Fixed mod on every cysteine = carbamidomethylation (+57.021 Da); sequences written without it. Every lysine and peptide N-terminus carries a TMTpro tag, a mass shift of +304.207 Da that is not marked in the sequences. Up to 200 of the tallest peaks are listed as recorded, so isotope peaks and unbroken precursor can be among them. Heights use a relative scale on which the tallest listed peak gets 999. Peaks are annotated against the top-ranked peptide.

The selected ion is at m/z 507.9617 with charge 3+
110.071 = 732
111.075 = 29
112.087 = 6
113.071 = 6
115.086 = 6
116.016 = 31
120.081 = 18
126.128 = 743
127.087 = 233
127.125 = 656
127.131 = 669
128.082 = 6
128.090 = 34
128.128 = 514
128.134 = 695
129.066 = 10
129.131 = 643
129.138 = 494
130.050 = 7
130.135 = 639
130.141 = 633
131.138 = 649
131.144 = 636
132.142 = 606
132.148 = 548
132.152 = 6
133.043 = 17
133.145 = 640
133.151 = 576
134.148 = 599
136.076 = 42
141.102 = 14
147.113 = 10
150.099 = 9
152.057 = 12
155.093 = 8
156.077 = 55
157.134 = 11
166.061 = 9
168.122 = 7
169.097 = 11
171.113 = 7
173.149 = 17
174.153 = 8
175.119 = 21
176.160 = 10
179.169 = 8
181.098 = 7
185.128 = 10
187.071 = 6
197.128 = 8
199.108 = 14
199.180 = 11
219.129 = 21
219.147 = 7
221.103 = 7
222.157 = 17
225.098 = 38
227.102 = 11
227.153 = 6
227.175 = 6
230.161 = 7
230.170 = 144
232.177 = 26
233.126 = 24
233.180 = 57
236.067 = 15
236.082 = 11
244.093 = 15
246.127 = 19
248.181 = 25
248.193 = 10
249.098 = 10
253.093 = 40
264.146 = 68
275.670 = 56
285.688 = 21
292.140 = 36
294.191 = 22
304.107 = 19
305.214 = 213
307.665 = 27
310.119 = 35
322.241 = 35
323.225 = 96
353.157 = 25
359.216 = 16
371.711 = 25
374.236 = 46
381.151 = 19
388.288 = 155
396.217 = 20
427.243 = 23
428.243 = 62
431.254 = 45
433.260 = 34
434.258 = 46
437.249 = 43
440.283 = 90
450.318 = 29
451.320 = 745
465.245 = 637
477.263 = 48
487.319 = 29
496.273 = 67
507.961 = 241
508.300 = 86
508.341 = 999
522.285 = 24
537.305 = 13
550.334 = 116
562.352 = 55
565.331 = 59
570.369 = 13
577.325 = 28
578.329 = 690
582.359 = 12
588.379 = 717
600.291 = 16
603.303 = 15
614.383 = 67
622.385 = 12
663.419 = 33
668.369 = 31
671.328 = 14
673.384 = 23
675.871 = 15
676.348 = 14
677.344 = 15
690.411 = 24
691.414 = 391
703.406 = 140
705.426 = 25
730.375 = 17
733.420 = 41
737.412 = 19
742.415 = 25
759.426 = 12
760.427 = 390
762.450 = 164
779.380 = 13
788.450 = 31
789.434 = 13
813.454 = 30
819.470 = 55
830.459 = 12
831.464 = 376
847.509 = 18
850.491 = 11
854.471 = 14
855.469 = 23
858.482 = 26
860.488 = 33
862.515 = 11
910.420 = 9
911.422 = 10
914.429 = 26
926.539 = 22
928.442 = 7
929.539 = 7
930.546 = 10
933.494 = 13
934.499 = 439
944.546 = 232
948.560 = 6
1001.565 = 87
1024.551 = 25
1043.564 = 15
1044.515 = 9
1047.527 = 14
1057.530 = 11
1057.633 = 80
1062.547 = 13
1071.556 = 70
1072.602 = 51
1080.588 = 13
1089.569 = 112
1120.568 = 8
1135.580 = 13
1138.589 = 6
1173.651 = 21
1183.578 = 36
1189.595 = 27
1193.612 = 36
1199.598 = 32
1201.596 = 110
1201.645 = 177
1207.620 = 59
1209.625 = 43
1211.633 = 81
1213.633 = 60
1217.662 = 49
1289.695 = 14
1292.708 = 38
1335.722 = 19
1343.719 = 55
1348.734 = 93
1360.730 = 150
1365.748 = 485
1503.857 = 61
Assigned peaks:
mz,ion
110.071,imm H
111.075,imm H 13C
126.128,reporter ion
127.125,reporter ion
127.131,reporter ion
128.128,reporter ion
128.134,reporter ion
129.066,internal AG
129.131,reporter ion
129.138,reporter ion
130.135,reporter ion
130.141,reporter ion
131.138,reporter ion
131.144,reporter ion
132.142,reporter ion
132.148,reporter ion
132.152,reporter ion
133.043,imm C(cam)
133.145,reporter ion
133.151,reporter ion
134.148,reporter ion
157.134,internal LA-CO
185.128,internal LA
199.180,internal IL-CO
225.098,internal DH-CO
227.175,internal IL
244.093,internal AGD
253.093,internal DH
305.214,whole tag
371.711,y4-H2O^2
381.151,internal AGDH
437.249,a1
451.320,y1
465.245,b1
507.961,p^3
508.300,p^3 13C
550.334,a2
570.369,y2-H2O
578.329,b2
588.379,y2
663.419,a3
691.414,b3
703.406,y3
742.415,y4-H2O
760.427,y4
762.450,b4
813.454,y5-H2O
819.470,b5
831.464,y5
926.539,y6-H2O
934.499,b6
944.546,y6
1043.564,a7
1057.633,y7
1071.556,b7
What it could be:
- CILAGDHK (confidence 99%)
Modified residues: only the fixed ones
Error: +0.2 ppm
Explained intensity: 74%
Cleavages seen: 7 of 7
Source protein: DNA-binding protein SMUBP-2 (Ighmbp2, Q9EQN5)
Residues: 394-401
Precursor neutral mass: 1520.863 Da

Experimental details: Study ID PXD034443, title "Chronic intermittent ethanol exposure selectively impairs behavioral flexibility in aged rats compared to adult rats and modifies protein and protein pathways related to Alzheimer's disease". The sample was taken from Rattus norvegicus. Recorded for this sample: material: hippocampus; time: young adult (8 weeks old at start); tmt mix: ethanol gavage and water gavage rats; fraction: 8. Cleavage enzyme: trypsin. Instrument of acquisition: Q Exactive HF.